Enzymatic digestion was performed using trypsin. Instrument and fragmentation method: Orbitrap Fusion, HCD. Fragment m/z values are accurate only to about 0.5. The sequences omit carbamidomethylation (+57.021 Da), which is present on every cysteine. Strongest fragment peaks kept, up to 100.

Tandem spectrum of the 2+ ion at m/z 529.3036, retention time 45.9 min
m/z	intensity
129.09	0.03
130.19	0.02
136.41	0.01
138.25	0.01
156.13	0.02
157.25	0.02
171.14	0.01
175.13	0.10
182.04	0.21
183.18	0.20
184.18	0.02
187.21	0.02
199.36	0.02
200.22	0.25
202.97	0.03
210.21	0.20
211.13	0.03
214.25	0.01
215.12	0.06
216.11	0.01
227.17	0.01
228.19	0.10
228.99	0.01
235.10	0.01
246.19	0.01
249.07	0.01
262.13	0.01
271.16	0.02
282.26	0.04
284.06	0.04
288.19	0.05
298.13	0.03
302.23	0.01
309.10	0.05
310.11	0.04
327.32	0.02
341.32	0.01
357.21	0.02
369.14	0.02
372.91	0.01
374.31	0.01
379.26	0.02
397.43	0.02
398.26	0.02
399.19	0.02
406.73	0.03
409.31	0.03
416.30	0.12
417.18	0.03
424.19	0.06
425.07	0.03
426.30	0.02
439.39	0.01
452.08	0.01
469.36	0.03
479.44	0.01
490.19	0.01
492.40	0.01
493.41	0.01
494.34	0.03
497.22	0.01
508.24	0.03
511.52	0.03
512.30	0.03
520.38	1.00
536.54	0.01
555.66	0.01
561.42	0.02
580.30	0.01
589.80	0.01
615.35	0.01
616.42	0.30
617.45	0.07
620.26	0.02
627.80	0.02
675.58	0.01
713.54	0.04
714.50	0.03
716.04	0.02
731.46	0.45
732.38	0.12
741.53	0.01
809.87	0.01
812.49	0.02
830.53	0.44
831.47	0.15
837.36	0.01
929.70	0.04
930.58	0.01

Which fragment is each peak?
175.13 = y1 +R | 288.19 = y2 +L | 416.30 = y3 +Q | 616.42 = y5 +SL | 731.46 = y6 +D | 830.53 = y7 +V | 929.70 = y8 +V | 228.19 = b2 +QV | 398.26 = y3-H2O | 812.49 = y7-H2O | 210.21 = b2-H2O | 424.19 = b4-H2O | 200.22 = a2 | 520.38 = precursor-H2O^2 | 417.18 = y3+i | 617.45 = y5+i | 732.38 = y6+i | 831.47 = y7+i | 930.58 = y8+i

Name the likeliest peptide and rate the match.
QVVDSLQLR 99%

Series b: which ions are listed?
b2.